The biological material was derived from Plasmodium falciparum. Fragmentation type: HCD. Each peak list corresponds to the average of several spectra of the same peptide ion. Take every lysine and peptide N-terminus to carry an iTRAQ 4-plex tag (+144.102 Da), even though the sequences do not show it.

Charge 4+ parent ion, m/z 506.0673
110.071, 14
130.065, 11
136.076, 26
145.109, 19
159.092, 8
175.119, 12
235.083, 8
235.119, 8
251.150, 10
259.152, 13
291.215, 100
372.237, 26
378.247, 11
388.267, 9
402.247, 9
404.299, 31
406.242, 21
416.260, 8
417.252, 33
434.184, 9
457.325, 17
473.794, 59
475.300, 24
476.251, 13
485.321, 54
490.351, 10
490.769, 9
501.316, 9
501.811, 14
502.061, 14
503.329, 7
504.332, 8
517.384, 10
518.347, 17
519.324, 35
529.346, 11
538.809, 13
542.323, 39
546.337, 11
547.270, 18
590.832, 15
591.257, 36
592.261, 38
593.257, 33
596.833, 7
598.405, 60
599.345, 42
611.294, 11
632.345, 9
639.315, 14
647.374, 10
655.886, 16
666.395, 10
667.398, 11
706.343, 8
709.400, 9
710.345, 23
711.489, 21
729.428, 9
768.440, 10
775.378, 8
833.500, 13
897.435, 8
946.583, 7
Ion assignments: y1 +K at 291.215, y2 +S at 378.247, y3 +P at 475.300, y6 +TTR at 833.500, y6^2 at 417.252, y7 +L at 946.583, y7^2 at 473.794, y8^2 +H at 542.323, y9^2 +N at 599.345, y10^2 +I at 655.886, b1 +N at 259.152, b2 +L at 372.237, b3 +I at 485.321, b4 +I at 598.405, b5 +L at 711.489, y9-NH3^2 at 590.832, y10-NH3^2 at 647.374, a3 at 457.325, precursor-NH3^4 at 501.811, internal HL at 251.150, H immonium at 110.071, tag ion at 145.109, precursor-NH3^4 13C at 502.061
Candidates:
1. NLIILINHLTTRPSK - 99%
Modified residues: only the fixed ones | Calculated monoisotopic mass: 2020.2401 Da | Bond coverage: 12 of 14 | Protein: Uncharacterized protein PF3D7_0210200 (PF3D7_0210200, O96185)